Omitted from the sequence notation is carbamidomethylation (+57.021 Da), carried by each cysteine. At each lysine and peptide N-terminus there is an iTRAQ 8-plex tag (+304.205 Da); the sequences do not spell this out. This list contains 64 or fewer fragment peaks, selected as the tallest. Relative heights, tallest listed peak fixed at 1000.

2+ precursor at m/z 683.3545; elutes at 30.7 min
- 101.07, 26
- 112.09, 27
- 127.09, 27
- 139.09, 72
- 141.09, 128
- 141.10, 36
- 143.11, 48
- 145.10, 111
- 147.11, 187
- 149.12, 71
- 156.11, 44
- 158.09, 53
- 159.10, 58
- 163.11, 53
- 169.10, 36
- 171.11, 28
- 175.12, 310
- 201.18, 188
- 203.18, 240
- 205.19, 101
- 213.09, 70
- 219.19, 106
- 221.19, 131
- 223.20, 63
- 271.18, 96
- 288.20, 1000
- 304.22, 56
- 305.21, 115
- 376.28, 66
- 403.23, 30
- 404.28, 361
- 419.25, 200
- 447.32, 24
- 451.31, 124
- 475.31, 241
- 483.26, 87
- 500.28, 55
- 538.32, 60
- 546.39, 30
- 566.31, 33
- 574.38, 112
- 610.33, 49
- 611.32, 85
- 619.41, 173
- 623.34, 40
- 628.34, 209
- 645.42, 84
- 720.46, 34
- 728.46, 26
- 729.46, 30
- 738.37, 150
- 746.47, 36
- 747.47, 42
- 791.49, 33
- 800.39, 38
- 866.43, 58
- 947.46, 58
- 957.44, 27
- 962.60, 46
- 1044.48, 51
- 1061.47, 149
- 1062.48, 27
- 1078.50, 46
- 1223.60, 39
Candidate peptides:
1) NFGDQPDIR: firm
Modified residues: only the fixed ones | Molecular formula: C52[13C]7H92N17[15N]O19 | Error: -3.4 ppm | Explained intensity: 43% | Precursor neutral mass: 1364.694 Da | Residues the ladder does not order: none
Identified fragments:
101.07,Imm-Q
112.09,Imm-R-NH3
158.09,y1-NH3
175.12,y1
213.09,internal PD
271.18,y2-NH3
288.20,y2
403.23,y3
419.25,b1
483.26,y4-NH3
500.28,y4
538.32,a2
610.33,y5-H2O
611.32,y5-NH3
623.34,b3
628.34,y5
738.37,b4
800.39,y7
866.43,b5
947.46,y8
1078.50,b7
Another precursor seems to contribute: VAVATPAK, 2+, precursor 682.94. Ions: b3 574.38, y3 619.41, b4 645.42, y4 720.46, b5 746.47, y5 791.49

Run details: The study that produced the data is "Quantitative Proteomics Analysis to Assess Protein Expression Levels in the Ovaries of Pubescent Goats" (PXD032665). The sample was prepared from Capra hircus. Sample conditions: strain: Anhui white goat; material: ovary; itraq mix: prepubertal and pubertal ovaries. The sample was digested using trypsin. Measured on Q Exactive HF.